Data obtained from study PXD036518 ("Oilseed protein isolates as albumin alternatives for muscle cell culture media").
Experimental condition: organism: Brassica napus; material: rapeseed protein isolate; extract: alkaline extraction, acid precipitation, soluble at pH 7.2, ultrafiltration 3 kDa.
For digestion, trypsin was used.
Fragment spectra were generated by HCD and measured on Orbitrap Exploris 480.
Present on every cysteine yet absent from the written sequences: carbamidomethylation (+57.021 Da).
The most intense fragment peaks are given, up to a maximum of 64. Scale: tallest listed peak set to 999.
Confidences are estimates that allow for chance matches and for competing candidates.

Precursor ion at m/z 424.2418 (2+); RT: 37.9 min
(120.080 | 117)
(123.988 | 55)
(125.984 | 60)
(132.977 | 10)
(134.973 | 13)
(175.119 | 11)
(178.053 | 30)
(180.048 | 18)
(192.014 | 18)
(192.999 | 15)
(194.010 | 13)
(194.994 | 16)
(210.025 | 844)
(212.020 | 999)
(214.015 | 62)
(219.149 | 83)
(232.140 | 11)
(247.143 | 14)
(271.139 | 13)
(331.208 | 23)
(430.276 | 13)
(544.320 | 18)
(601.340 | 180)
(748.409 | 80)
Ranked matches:
1. VFGNVVGR | very high, 99%
Mods: none | Monoisotopic mass: 846.4712 Da | Matched intensity: 21% | Backbone bonds with an ion: 7 of 7 | Precursor neutral mass: 846.469 Da
Assigned peaks: 601.340 -> y6, 120.080 -> imm F, 219.149 -> a2, 748.409 -> y7, 331.208 -> y3, 544.320 -> y5, 247.143 -> b2, 271.139 -> int. GNV, 430.276 -> y4, 175.119 -> y1, 232.140 -> y2